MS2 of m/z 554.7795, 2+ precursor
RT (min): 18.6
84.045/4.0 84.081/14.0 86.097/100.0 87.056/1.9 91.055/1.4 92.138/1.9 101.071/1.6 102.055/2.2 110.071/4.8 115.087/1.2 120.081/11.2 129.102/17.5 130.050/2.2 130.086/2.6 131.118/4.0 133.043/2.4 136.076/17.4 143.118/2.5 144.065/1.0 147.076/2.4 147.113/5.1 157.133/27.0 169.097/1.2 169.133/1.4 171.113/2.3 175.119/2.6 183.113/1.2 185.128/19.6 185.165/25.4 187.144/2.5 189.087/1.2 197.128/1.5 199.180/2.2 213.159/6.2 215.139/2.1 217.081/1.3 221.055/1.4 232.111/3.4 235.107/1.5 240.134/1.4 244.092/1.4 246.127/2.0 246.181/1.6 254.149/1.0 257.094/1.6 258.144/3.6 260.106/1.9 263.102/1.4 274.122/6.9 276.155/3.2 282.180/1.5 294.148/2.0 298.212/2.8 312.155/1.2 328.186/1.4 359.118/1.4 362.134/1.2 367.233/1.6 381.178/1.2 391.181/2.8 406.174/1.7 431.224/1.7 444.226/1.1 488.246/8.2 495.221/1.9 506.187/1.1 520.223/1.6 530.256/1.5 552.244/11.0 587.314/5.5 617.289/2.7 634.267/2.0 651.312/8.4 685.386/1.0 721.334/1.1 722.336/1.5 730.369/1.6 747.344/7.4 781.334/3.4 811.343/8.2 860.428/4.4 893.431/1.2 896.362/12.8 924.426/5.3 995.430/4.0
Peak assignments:
y1 147.113
y2 294.148
y3 381.178
y5 495.221
y6 552.244
y7 651.312
y8 811.343
y8++ 406.174
y9 924.426
b2 185.128
b3 298.212
y1-H2O 129.102
y1-NH3 130.086
y5-CH4SO 431.224
y6-CH4SO 488.246
y7-CH4SO 587.314
y8-CH4SO 747.344
y9-CH4SO 860.428
a2 157.133
int(C(+57.02)V-CO) 232.111
int(IC(+57.02)-CO) 246.127
int(C(+57.02)V) 260.106
int(IC(+57.02)) 274.122
immonium K-NH3 84.081
immonium L/I 86.097
immonium C(cam) 133.043
Best candidate: AIIC(+57.02)VGGGSM(+15.99)K, probability 0.99
Modified residues: carbamidomethylation on C4 and oxidation on M10 | Molecular formula: C45H81N13O15S2 | Calculated mass: 1107.5417 Da | Error: +2.5 ppm | Cleavages seen: 8 of 10 | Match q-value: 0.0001 | Source protein: Alcohol dehydrogenase, iron-dependent (adhE, C7GES6) | Order not shown by the fragments: A1-I2
Apparently also in the isolation window: IVDFNEDEK [z=2] - b2 213.159, y2 276.155, b3 328.186, y3 391.181, y4 520.223, y5 634.267, y6 781.334, y7 896.362, y8 995.430

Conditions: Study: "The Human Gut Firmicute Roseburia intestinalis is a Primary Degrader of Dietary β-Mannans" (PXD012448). The origin of the sample is Roseburia intestinalis L1-82. The sample: strain: L1-82; genome: PRJNA30005; medium: YCFA with 0.5% glucose; time: mid-exponential phase. Digestion of the proteins employed trypsin. The mass spectrometer used was Q Exactive, with HCD as the fragmentation method.